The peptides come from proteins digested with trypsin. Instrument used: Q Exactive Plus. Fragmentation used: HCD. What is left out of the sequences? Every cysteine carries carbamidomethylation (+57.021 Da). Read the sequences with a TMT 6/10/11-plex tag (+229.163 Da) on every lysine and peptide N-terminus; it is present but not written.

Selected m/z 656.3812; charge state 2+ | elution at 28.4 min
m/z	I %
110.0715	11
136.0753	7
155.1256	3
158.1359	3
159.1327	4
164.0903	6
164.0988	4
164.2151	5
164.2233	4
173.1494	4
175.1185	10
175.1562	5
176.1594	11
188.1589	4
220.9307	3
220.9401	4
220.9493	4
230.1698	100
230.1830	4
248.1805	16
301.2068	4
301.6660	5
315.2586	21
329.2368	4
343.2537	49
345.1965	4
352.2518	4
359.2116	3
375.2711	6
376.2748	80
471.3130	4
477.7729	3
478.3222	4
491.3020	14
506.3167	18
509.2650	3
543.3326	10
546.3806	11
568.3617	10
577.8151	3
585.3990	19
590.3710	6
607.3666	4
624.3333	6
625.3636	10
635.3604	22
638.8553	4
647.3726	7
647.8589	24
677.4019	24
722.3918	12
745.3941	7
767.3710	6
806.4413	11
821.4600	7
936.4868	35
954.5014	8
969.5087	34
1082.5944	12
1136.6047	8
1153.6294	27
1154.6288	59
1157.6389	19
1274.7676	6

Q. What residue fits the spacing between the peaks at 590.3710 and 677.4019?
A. Observed 87.0309, residue mass 87.0320, matched to serine (S).

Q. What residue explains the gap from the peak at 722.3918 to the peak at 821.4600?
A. The residue matching the gap of 99.0682 is valine (V), residue mass 99.0684.

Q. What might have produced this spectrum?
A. LYESVDK, 99%

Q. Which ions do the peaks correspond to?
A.
m/z 136.0753: Y immonium
m/z 230.1698: cleaved tag
m/z 315.2586: a1
m/z 343.2537: b1
m/z 376.2748: y1
m/z 478.3222: a2
m/z 491.3020: y2
m/z 506.3167: b2
m/z 590.3710: y3
m/z 607.3666: a3
m/z 635.3604: b3
m/z 647.3726: parent-H2O++
m/z 677.4019: y4
m/z 722.3918: b4
m/z 806.4413: y5
m/z 821.4600: b5
m/z 936.4868: b6
m/z 969.5087: y6

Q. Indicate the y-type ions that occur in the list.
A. y1, y2, y3, y4, y5 and y6.